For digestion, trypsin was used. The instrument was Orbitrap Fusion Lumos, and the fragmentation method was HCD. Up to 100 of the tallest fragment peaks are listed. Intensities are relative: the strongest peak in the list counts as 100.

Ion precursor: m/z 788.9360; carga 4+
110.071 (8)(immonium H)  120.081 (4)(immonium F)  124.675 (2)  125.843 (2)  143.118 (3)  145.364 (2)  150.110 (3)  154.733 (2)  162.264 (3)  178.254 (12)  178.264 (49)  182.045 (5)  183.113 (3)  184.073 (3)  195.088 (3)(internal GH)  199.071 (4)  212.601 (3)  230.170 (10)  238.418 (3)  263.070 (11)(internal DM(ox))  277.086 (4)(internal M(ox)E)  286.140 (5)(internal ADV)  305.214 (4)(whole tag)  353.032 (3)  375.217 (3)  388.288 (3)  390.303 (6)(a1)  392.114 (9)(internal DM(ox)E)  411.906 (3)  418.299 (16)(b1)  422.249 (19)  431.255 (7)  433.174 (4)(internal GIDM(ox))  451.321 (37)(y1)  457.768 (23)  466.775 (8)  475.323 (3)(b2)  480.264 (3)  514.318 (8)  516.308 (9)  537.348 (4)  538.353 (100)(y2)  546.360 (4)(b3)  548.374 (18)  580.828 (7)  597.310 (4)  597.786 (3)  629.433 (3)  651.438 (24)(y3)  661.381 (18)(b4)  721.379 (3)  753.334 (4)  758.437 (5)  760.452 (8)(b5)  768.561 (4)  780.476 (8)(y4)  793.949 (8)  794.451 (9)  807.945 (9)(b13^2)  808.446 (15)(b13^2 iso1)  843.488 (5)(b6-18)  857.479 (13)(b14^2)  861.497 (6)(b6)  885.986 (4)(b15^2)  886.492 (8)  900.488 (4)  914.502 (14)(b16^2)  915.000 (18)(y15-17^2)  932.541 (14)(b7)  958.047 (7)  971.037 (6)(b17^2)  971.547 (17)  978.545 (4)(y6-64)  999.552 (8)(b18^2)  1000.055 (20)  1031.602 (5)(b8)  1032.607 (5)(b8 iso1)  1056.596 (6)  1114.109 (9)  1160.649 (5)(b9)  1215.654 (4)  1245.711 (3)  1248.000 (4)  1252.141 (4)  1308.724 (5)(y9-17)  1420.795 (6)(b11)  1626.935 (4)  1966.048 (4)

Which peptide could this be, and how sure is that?
(tmtpro)-LGADVTAVEFLGHVGGIGIDM(ox)EISK(tmtpro), very high

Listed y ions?
y1, y2, y3 and y4.

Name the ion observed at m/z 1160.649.
m/z 1160.649 represents b9, namely the first 9 residues (LGADVTAVE), charge 1+.